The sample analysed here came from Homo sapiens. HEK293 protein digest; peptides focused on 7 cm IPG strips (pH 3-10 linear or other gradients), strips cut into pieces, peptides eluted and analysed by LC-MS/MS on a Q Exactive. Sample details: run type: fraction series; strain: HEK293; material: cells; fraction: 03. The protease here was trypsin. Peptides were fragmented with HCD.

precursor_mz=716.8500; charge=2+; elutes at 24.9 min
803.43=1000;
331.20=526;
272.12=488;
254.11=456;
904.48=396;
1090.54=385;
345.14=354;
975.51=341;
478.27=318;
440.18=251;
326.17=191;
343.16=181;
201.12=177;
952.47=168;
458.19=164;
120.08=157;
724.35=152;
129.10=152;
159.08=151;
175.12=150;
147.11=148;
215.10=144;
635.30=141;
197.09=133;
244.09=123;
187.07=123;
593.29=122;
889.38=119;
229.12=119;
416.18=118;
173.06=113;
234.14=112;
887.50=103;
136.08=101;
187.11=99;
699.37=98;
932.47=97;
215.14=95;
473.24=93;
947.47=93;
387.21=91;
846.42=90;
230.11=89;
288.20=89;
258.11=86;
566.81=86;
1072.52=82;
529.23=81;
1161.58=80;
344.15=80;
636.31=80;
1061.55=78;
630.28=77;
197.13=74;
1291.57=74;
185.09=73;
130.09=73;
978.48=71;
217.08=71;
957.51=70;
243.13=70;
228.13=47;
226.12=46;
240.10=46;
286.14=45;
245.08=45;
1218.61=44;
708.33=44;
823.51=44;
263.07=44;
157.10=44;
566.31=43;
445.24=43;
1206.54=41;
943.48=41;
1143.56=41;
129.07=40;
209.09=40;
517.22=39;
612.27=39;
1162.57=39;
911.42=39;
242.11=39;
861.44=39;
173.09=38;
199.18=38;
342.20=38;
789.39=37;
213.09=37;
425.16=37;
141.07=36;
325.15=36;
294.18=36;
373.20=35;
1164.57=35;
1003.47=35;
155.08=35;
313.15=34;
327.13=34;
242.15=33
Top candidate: (+43.01)-ATGANATPLDFPSK
Chance of being right: 90%
Modified residues: carbamylation on the N-terminus
Theoretical neutral mass: 1431.6994 Da
Intensity explained: 34%
From protein: Splicing factor 1 (SF1, Q15637)
What each peak is: 147.11 y1+, 234.14 y2+, 331.20 y3+, 478.27 y4+, 593.29 y5+, 803.43 y7+, 904.48 y8+, 975.51 y9+, 129.10 y1-H2O+, 130.09 y1-NH3+, 957.51 y9-H2O+, 1072.52 y10-NH3+, 1143.56 y11-NH3+, 612.27 b7-H2O+, 230.11 internal TGA, 326.17 internal PLD, 473.24 internal PLDF, 120.08 immonium F